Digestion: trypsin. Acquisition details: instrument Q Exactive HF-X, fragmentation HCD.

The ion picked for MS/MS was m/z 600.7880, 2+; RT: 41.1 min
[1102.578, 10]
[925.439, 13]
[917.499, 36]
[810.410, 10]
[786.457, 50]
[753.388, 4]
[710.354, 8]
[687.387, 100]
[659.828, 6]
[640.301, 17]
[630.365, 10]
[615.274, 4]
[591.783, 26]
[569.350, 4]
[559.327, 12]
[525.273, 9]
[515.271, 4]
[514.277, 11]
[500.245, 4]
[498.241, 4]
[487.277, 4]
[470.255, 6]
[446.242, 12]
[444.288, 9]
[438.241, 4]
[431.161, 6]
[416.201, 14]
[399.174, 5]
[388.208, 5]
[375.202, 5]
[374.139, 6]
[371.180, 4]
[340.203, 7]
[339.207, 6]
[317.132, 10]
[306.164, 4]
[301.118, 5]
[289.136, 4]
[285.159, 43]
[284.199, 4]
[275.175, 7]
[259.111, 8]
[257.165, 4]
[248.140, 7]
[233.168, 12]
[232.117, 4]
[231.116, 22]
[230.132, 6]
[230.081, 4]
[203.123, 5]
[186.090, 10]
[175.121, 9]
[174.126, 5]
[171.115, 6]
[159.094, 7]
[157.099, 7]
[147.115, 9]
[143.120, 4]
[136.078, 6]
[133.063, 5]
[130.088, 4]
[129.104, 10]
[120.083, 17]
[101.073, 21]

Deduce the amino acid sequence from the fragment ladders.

Precursor at m/z 600.7880 and 2+, hence neutral mass 1199.561 Da.

From the C-terminus, the y series, with water plus one proton (19.018) as its origin:
y1 147.115: +128.097 = K
y(n) 275.175: +128.060 = a gap (could be Q, or A + G, in either order)
y(n) 438.241: +163.066 = Y
y(n) 525.273: +87.032 = S
y(n) 640.301: +115.028 = D
y(n) 753.388: +113.087 = L/I
y(n) 810.410: +57.022 = G
y(n) 925.439: +115.029 = D
Whole peptide (MH+) minus the last y ion: 275.13 = a gap (could be F + Q, or K + M(+15.99), in either order)

Combined: <gap 275.13>DGLDSY<gap 128.060>K. These steps give only the mass of each gap. Mass does not tell L from I, so L stands for either.

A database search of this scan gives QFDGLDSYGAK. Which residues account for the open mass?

Gap 275.13 -> QF (275.127)
Gap 128.060 -> GA (128.059)
The peptide's calculated mass is 1199.546 Da.

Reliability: 99%
Peak assignments:
101.073  a1
120.083  F immonium
129.104  y1-18
130.088  y1-17
136.078  Y immonium
147.115  y1
248.140  a2
257.165  y3-18
259.111  b2-17
275.175  y3
374.139  b3-17
431.161  b4-17
438.241  y4
525.273  y5
591.783  p-18^2
640.301  y6
753.388  y7
810.410  y8
925.439  y9
Further peaks fit a co-eluting peptide: VGQMVGALAAER (2+), giving b2 157.099, y1 175.121, b3 285.159, y3 375.202, b4 416.201, y4 446.242, b5 515.271, y5 559.327, y6 630.365, y7 687.387, y8 786.457, y9 917.499, y11 1102.578